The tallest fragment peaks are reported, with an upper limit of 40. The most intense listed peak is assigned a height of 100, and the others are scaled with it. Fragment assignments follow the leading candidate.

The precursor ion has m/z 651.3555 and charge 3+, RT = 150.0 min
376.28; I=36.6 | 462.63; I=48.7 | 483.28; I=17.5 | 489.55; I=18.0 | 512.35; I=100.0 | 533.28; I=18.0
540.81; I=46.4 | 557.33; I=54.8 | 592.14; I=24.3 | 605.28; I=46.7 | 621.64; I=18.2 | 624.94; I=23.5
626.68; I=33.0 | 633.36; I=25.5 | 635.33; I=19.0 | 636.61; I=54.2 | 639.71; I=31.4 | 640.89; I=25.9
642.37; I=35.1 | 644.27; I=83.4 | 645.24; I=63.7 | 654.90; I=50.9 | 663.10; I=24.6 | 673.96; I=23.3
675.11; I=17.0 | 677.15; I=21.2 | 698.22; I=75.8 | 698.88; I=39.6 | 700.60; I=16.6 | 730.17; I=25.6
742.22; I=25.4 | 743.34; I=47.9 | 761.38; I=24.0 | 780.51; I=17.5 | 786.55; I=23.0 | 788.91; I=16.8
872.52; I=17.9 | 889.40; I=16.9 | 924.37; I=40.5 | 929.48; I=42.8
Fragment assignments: 557.33 = y5, 644.27 = y6 +S, 743.34 = y7 +V, 872.52 = y8 +E, 929.48 = y9 +G, 533.28 = b3 +(tmt)-GFV, 761.38 = b5 +PM, 924.37 = b6 +Y, 540.81 = b8²⁺ +VG, 605.28 = b9²⁺ +E, 654.90 = b10²⁺ +V, 698.22 = b11²⁺ +S, 889.40 = b15²⁺
Peptide matches:
* (tmt)-GFVPMYVGEVSPTALR, probability 99%
Mods: a TMT 6/10/11-plex tag on the N-terminus | Monoisotopic mass: 1951.0440 Da | Error: +0.3 ppm | Matched intensity: 41% | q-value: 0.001 | Peptide ends: one end was not made by the enzyme

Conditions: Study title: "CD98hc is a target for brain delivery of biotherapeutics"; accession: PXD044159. The sample comes from Homo sapiens. The peptides result from digestion with trypsin. For these measurements the instrument was Orbitrap Fusion and fragmentation was done by CID. Fragments were measured at unit resolution, so match them within 0.5 m/z.